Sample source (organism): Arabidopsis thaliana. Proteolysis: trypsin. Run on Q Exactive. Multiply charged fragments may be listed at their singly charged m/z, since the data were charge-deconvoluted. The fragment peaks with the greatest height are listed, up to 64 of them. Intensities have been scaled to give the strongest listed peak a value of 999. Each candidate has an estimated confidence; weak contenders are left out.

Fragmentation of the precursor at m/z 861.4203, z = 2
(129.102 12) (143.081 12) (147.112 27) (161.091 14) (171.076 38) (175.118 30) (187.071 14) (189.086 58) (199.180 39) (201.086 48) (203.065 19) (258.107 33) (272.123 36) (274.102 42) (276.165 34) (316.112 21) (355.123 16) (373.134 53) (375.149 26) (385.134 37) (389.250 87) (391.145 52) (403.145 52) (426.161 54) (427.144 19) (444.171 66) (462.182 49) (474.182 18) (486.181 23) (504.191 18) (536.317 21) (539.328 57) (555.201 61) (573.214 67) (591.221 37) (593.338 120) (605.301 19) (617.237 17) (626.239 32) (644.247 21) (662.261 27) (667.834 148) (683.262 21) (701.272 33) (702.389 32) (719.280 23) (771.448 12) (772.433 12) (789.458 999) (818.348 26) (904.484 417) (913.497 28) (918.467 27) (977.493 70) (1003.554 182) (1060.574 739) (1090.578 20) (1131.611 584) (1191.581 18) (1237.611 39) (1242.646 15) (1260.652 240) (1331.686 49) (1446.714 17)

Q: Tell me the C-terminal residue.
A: R, arginine.

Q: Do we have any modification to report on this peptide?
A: None to report.

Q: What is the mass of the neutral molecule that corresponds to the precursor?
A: 1720.826 Da, obtained as 2 × (m/z − 1.00728).

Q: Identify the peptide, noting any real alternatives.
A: STSDAEAGVDPVGFLTR
Conf.: 99%

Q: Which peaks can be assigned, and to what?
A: a_2 161.09, b_2-H2O 171.08, y_1 175.12, internal-DA 187.07, b_2 189.09, internal-AE 201.09, internal-SD 203.07, b_3-H2O 258.11, internal-AEA 272.12, internal-SDA 274.10, y_2 276.17, internal-DAE 316.11, b_4-H2O 373.13, internal-TSDA 375.15, y_3 389.25, b_4 391.15, internal-SDAE 403.15, b_5-H2O 444.17, b_5 462.18, y_4 536.32, b_6-H2O 573.21, b_6 591.22, y_5 593.34, b_7-H2O 644.25, b_7 662.26, b_8-H2O 701.27, b_8 719.28, y_7-H2O 771.45, y_7-NH3 772.43, y_7 789.46, b_9 818.35, y_8 904.48, y_9 1003.55, y_10 1060.57, y_11 1131.61, y_12-H2O 1242.65, y_12 1260.65, y_13 1331.69, y_14 1446.71

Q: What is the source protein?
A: 1,4-alpha-glucan-branching enzyme 3, chloroplastic/amyloplastic (SBE3, D2WL32), residues 61 to 77 (not unique: other genes encoding it, 2).